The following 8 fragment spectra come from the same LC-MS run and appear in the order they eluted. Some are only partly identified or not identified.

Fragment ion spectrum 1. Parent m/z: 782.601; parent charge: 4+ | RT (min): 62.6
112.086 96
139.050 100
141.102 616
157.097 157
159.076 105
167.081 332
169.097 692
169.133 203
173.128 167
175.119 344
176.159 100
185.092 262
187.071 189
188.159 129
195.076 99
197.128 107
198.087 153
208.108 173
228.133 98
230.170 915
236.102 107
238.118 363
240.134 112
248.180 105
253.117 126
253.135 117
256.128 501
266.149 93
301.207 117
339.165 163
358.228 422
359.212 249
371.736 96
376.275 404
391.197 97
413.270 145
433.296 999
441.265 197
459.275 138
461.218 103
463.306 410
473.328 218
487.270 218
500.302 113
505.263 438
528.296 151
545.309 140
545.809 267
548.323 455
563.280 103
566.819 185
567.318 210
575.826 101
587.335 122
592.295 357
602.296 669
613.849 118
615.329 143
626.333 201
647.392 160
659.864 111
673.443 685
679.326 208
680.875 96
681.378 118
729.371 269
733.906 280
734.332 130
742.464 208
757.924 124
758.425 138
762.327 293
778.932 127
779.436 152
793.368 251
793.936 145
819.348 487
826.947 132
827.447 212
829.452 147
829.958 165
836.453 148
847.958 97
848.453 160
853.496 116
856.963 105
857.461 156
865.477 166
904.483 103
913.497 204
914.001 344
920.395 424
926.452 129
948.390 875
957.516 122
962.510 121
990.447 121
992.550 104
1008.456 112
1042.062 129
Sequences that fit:
* [+229.1629]-AGM[+15.9949]SSNQSIS[+79.9663]S[+79.9663]PVLDAVPRTPS[+79.9663]RER (45%)
* [+229.1629]-AGM[+15.9949]SSNQSISS[+79.9663]PVLDAVPRT[+79.9663]PS[+79.9663]RER (10%)
* [+229.1629]-AGM[+15.9949]SSNQSIS[+79.9663]S[+79.9663]PVLDAVPRT[+79.9663]PSRER (10%)
* [+229.1629]-AGM[+15.9949]SSNQS[+79.9663]ISS[+79.9663]PVLDAVPRTPS[+79.9663]RER (5%)
Ion assignments for the first candidate: 112.086 = Imm-R-NH3, 175.119 = y1, 230.170 = intact tag, 301.207 = b1, 358.228 = b2, 441.265 = b3-CH4SO, 505.263 = b3, 528.296 = b4-CH4SO, 575.826 = y10-H3PO4 2+, 592.295 = b4, 615.329 = b5-CH4SO, 626.333 = y5-H3PO4, 679.326 = b5, 729.371 = b6-CH4SO, 793.368 = b6, 990.447 = b8-H2O, 1008.456 = b8

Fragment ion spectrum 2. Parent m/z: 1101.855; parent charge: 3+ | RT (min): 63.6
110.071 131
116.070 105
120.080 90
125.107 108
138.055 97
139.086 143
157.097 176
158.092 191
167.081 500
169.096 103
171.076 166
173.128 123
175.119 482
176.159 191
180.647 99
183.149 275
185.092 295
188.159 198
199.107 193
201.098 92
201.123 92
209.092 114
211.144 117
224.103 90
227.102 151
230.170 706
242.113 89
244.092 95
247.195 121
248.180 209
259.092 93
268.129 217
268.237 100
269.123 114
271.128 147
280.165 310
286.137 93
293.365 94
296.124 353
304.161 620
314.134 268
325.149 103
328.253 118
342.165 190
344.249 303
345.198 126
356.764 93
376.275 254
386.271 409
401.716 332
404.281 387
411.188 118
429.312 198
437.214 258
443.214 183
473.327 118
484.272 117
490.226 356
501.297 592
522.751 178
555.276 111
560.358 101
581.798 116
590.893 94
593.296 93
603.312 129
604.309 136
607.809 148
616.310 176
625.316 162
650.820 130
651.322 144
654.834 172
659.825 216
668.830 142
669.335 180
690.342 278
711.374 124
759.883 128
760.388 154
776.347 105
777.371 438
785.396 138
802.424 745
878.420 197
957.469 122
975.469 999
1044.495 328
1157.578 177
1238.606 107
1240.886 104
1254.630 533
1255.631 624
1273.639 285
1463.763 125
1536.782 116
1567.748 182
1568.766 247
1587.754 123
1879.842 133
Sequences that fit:
* [+229.1629]-RN[+0.9840]SVDTATSSSLSTPSEPLS[+79.9663]PTSSLGEER picked at isotope +1 (90%)
Ion assignments: 157.097 = int(PS-CO), 158.092 = y1-NH3, 167.081 = int(PS-H2O), 173.128 = int(SL-CO), 175.119 = y1, 183.149 = int(PL-CO), 185.092 = int(PS), 199.107 = int(TP), 201.123 = int(SL), 209.092 = int(EP-H2O), 211.144 = int(PL), 227.102 = int(EP), 230.170 = intact tag, 259.092 = int(EE), 268.129 = int(STP-H2O), 286.137 = int(STP), 296.124 = int(PSE-H2O), 304.161 = y2, 314.134 = int(PSE), 386.271 = b1, 401.716 = b5 2+, 411.188 = int(PSEP), 484.272 = b2-NH3, 490.226 = y4, 501.297 = b2, 522.751 = y10-H3PO4 2+, 581.798 = b9 2+, 603.312 = y5, 616.310 = b10-H2O 2+, 625.316 = b10 2+, 659.825 = b11-H2O 2+, 668.830 = b11 2+, 669.335 = b11 2+ iso1, 690.342 = y6, 759.883 = b13-H2O 2+, 760.388 = b13-H2O 2+ iso1, 777.371 = y7, 785.396 = b5-NH3, 802.424 = b5, 878.420 = y8, 975.469 = y9, 1044.495 = y10-H3PO4, 1157.578 = y11-H3PO4, 1254.630 = y12-H3PO4, 1255.631 = y12-H3PO4 iso1, 1536.782 = b13, 1567.748 = y15-H3PO4

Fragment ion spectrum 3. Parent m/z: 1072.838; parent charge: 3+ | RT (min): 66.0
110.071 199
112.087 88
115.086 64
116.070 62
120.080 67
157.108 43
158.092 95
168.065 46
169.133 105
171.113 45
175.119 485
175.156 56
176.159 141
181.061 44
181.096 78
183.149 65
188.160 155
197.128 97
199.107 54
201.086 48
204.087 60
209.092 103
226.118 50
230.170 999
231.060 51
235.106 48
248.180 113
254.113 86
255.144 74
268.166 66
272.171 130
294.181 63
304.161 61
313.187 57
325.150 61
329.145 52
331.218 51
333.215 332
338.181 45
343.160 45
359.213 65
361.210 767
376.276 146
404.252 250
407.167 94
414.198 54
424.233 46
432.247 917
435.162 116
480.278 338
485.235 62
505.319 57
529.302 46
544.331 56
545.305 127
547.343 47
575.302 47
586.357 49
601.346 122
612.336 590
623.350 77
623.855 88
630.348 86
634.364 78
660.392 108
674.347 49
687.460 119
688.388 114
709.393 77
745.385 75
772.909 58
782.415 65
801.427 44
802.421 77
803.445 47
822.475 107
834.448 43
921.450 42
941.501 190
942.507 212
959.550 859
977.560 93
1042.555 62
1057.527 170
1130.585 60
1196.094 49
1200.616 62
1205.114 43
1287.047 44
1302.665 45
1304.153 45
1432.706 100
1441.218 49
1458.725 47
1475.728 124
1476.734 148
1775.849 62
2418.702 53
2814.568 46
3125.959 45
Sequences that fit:
* [+229.1629]-MAPT[+79.9663]PIPTRS[+79.9663]PSDSSTASTPVAEQIER picked at isotope +1 (45%)
* [+229.1629]-MAPTPIPT[+79.9663]RS[+79.9663]PSDSSTASTPVAEQIER picked at isotope +1 (15%)
* [+229.1629]-MAPT[+79.9663]PIPT[+79.9663]RSPSDSSTASTPVAEQIER picked at isotope +1 (10%)
* [+229.1629]-MAPTPIPTRS[+79.9663]PS[+79.9663]DSSTASTPVAEQIER picked at isotope +1 (10%)
Ion assignments for the first candidate: 112.087 = Imm-R-NH3, 157.108 = y1-H2O, 158.092 = y1-NH3, 175.119 = y1, 230.170 = intact tag, 268.166 = int(PVA), 304.161 = y2, 329.145 = int(AEQ), 333.215 = a1, 361.210 = b1, 404.252 = a2, 432.247 = b2, 529.302 = b3, 545.305 = y4, 612.336 = b4-H3PO4, 674.347 = y5, 709.393 = b5-H3PO4, 745.385 = y6, 822.475 = b6-H3PO4, 941.501 = y8, 942.507 = y8 iso1, 1042.555 = y9, 1200.616 = y11, 1458.725 = y14-NH3, 1475.728 = y14, 1476.734 = y14 iso1

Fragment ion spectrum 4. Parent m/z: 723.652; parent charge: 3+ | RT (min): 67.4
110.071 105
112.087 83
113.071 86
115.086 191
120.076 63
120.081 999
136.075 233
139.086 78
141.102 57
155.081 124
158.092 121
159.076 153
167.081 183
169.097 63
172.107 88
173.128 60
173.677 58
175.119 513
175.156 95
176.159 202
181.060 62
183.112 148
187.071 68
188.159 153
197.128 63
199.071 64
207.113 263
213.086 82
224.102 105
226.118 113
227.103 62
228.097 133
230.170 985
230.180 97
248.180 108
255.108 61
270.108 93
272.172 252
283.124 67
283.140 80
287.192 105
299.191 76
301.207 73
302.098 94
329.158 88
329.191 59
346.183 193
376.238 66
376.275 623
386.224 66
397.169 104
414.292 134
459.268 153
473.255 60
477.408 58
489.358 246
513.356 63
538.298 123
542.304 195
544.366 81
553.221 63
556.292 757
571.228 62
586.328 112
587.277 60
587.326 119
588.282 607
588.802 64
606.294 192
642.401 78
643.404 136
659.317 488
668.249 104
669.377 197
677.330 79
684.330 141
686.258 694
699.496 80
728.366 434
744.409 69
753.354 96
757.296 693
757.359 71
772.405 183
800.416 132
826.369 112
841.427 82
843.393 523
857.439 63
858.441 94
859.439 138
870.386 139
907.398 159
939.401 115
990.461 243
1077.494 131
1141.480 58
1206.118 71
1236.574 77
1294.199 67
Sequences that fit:
* [+229.1629]-S[+79.9663]SSDALSASFN[+0.9840]GEM[+15.9949]LGNR (90%)
Ion assignments: 112.087 = Imm-R-NH3, 120.081 = Imm-F, 158.092 = y1-NH3, 175.119 = y1, 230.170 = intact tag, 302.098 = int(N[+0.9840]GE), 329.158 = y3-NH3, 346.183 = y3, 386.224 = b2-H3PO4, 397.169 = b1, 459.268 = y4, 473.255 = b3-H3PO4, 542.304 = y5-CH4SO, 553.221 = b3-H2O, 571.228 = b3, 588.282 = b4-H3PO4, 606.294 = y5, 659.317 = b5-H3PO4, 668.249 = b4-H2O, 686.258 = b4, 728.366 = y7-CH4SO, 757.296 = b5, 772.405 = b6-H3PO4, 843.393 = y8-CH4SO, 859.439 = b7-H3PO4, 870.386 = b6, 907.398 = y8, 939.401 = b7-H2O, 990.461 = y9-CH4SO, 1077.494 = y10-CH4SO, 1141.480 = y10

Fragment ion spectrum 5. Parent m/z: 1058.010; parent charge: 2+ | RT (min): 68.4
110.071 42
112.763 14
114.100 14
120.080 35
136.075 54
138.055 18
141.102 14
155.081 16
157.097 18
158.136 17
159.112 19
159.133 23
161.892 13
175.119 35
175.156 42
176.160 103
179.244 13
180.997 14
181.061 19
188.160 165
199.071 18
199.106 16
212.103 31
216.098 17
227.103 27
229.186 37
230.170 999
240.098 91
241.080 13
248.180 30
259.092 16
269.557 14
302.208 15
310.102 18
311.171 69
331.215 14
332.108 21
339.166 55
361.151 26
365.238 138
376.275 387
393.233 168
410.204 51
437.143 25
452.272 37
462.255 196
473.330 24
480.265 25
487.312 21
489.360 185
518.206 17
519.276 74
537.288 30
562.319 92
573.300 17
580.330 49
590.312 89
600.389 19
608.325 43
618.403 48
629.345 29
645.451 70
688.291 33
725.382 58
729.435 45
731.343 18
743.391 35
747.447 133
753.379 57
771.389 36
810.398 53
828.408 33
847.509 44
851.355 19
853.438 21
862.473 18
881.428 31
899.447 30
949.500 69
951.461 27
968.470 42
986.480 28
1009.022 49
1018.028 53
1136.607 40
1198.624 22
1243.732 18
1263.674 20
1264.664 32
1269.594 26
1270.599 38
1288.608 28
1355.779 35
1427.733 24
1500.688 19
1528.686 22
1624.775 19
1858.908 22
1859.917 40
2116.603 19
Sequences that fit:
* [+229.1629]-YSGAYGAS[+79.9663]VSDEELK[+229.1629] picked at isotope +1 (60%)
* [+229.1629]-YS[+79.9663]GAYGASVSDEELK[+229.1629] picked at isotope +1 (30%)
* [+229.1629]-YSGAYGASVS[+79.9663]DEELK[+229.1629] picked at isotope +1 (5%)
Ion assignments for the first candidate: 136.075 = Imm-Y, 216.098 = int(SGA), 230.170 = intact tag, 332.108 = int(SDE), 365.238 = a1, 376.275 = y1, 393.233 = b1, 452.272 = a2, 462.255 = b2-H2O, 480.265 = b2, 489.360 = y2, 519.276 = b3-H2O, 537.288 = b3, 580.330 = a4, 590.312 = b4-H2O, 600.389 = y3-H2O, 608.325 = b4, 618.403 = y3, 729.435 = y4-H2O, 743.391 = a5, 747.447 = y4, 753.379 = b5-H2O, 771.389 = b5, 810.398 = b6-H2O, 828.408 = b6, 862.473 = y5, 881.428 = b7-H2O, 899.447 = b7, 949.500 = y6, 968.470 = b8-H3PO4, 1269.594 = b11-H3PO4, 1270.599 = b11-H3PO4 iso1

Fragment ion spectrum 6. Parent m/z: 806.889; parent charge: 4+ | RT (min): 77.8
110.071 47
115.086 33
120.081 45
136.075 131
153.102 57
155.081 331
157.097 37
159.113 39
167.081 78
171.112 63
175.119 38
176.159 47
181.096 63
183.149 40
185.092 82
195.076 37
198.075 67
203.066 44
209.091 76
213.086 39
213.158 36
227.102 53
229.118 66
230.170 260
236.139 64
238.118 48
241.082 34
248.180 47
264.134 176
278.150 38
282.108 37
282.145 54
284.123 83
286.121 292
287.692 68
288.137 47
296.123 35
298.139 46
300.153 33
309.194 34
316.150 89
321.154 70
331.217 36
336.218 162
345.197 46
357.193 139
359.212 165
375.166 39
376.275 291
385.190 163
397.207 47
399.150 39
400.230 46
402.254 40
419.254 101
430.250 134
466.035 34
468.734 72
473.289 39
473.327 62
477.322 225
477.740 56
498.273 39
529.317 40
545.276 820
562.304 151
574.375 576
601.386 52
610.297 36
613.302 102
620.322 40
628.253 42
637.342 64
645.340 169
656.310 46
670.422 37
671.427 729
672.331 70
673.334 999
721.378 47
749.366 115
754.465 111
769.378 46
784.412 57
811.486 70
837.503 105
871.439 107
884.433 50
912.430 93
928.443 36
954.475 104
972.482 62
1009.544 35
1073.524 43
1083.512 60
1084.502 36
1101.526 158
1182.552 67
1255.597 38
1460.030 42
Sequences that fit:
* [+229.1629]-EADQPTTEPGMVLDSVEAGDTT[+79.9663]PPTK[+229.1629] (70%)
* [+229.1629]-EADQPTTEPGMVLDS[+79.9663]VEAGDTTPPTK[+229.1629] (20%)
* [+229.1629]-EADQPTTEPGMVLDSVEAGDT[+79.9663]TPPTK[+229.1629] (5%)
Ion assignments for the first candidate: 155.081 = int(PG), 203.066 = int(DS), 209.091 = int(EP-H2O), 213.158 = int(VL), 227.102 = int(EP), 229.118 = int(LD), 230.170 = intact tag, 282.145 = int(PTT-H2O), 284.123 = int(EPG), 286.121 = int(PGM), 287.692 = y3 2+, 288.137 = int(GMV), 298.139 = int(LDS-H2O), 300.153 = int(PTT), 316.150 = int(LDS), 331.217 = a1, 336.218 = y4 2+, 359.212 = b1, 376.275 = y1, 385.190 = int(PGMV), 402.254 = a2, 430.250 = b2, 468.734 = y6-NH3 2+, 477.322 = y2, 498.273 = int(PGMVL), 545.276 = b3, 574.375 = y3, 613.302 = int(PGMVLD), 645.340 = a4, 656.310 = b4-NH3, 671.427 = y4, 673.334 = b4, 754.465 = y5-H3PO4, 871.439 = b6, 954.475 = b7-H2O, 972.482 = b7, 1073.524 = a8, 1083.512 = b8-H2O, 1084.502 = b8-NH3, 1101.526 = b8, 1255.597 = b10

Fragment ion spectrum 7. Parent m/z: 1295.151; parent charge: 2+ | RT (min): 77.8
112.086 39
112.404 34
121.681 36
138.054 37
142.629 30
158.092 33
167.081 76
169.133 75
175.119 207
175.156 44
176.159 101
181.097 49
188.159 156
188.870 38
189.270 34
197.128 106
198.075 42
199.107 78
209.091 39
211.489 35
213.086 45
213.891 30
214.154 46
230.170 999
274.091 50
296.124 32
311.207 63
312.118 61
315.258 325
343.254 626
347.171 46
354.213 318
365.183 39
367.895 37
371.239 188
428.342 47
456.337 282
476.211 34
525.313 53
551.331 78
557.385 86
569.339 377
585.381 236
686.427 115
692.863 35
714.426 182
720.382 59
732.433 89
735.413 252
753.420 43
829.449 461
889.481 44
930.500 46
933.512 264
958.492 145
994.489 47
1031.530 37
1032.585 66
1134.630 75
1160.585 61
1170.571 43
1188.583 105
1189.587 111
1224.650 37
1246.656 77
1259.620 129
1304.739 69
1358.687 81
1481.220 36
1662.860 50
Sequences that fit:
* [+229.1629]-LLEEN[+0.9840]ET[+79.9663]EAVTVPTPSPTPVR (85%)
Ion assignments: 112.086 = Imm-R-NH3, 158.092 = y1-NH3, 169.133 = int(VP-CO), 175.119 = y1, 181.097 = int(PT-H2O), 197.128 = int(VP), 199.107 = int(PT), 230.170 = intact tag, 315.258 = a1, 343.254 = b1, 354.213 = y3-NH3, 371.239 = y3, 428.342 = a2, 456.337 = b2, 551.331 = y5-H2O, 557.385 = a3, 569.339 = y5, 585.381 = b3, 686.427 = a4, 714.426 = b4, 735.413 = y7-H2O, 753.420 = y7, 829.449 = b5, 930.500 = a6, 933.512 = y9-H2O, 958.492 = b6, 1032.585 = y10-H2O, 1170.571 = b8-H3PO4, 1662.860 = y16-H3PO4

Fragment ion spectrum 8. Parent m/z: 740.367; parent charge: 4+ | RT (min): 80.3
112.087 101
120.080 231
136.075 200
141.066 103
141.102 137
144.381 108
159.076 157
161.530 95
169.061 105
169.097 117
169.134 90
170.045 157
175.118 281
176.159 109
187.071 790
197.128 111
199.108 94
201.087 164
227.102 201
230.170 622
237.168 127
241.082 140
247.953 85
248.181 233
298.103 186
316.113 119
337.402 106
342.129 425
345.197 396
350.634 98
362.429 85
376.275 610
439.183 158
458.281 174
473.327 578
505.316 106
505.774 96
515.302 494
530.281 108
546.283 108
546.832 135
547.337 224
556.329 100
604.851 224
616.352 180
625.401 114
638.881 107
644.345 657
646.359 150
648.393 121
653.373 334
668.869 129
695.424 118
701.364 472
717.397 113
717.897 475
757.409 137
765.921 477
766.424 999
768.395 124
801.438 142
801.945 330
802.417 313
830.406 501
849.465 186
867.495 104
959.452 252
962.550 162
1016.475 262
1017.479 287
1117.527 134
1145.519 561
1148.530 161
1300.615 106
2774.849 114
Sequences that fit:
* [+229.1629]-DLGEGEEGELAPPEDLLGRPQALS[+79.9663]R picked at isotope +1 (99%)
Ion assignments: 112.087 = Imm-R-NH3, 175.118 = y1, 230.170 = intact tag, 298.103 = int(EGE-H2O), 316.113 = int(EGE), 342.129 = int(PED), 345.197 = b1, 439.183 = int(PPED), 458.281 = b2, 515.302 = b3, 530.281 = y9-H2O 2+, 546.832 = y10-H3PO4 2+, 547.337 = y10-H3PO4 2+ iso1, 616.352 = a4, 644.345 = b4, 653.373 = y6-H3PO4, 668.869 = y12-H3PO4 2+, 701.364 = b5, 717.397 = y13-H3PO4 2+, 717.897 = y13-H3PO4 2+ iso1, 765.921 = y14-H3PO4 2+, 766.424 = y14-H3PO4 2+ iso1, 801.438 = y15-H3PO4 2+, 801.945 = y15-H3PO4 2+ iso1, 802.417 = a6, 830.406 = b6, 959.452 = b7, 1016.475 = b8, 1017.479 = b8 iso1, 1117.527 = a9, 1145.519 = b9

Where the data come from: The origin of the sample is Homo sapiens. The sample: strain: KKU-100; material: biliary tract cancer cells; extract: IMAC phosphopeptide enrichment. Peptides were produced with trypsin as the protease. MS/MS acquired on Q Exactive.